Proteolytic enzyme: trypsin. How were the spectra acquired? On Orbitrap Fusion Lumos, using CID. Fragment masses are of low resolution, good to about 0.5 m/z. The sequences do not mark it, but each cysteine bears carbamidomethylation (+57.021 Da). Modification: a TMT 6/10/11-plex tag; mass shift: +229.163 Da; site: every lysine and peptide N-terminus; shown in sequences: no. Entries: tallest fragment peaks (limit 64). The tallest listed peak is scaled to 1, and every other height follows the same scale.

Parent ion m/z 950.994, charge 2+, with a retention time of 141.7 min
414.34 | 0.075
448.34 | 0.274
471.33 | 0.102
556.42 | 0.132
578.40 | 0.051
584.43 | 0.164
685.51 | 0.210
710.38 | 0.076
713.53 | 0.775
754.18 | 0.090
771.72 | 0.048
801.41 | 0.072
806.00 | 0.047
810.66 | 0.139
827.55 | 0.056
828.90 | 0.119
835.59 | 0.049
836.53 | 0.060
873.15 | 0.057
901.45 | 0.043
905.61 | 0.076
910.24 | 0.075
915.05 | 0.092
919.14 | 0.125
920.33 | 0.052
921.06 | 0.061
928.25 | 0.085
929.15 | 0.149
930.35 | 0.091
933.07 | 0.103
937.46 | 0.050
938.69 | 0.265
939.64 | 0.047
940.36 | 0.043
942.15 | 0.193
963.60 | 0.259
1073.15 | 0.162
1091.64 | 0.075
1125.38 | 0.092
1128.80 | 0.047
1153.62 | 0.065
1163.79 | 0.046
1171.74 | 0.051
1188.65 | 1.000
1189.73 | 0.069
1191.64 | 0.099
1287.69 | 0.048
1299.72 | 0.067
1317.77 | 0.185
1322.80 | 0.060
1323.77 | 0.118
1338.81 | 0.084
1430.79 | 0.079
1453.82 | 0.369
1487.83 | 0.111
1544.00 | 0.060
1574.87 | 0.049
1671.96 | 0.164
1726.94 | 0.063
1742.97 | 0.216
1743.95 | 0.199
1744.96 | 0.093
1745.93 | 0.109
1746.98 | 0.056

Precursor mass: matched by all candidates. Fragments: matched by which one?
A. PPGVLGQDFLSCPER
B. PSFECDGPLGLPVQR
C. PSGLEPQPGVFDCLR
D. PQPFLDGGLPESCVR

Final answer: C, PSGLEPQPGVFDCLR. b and y ion matches: 3 for A, 4 for B, 19 for C and 2 for D.

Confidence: 99%
Peak identities:
m/z 414.34: b2
m/z 448.34: y3
m/z 471.33: b3
m/z 556.42: a4
m/z 584.43: b4
m/z 685.51: a5
m/z 710.38: y5
m/z 713.53: b5
m/z 810.66: b6
m/z 938.69: b7
m/z 939.64: b7 iso1
m/z 942.15: precursor-H2O++
m/z 963.60: y8
m/z 1091.64: y9
m/z 1163.79: a10
m/z 1171.74: y10-NH3
m/z 1188.65: y10
m/z 1189.73: y10 iso1
m/z 1191.64: b10
m/z 1299.72: y11-H2O
m/z 1317.77: y11
m/z 1338.81: b11
m/z 1430.79: y12
m/z 1453.82: b12
m/z 1487.83: y13
m/z 1574.87: y14
m/z 1726.94: b14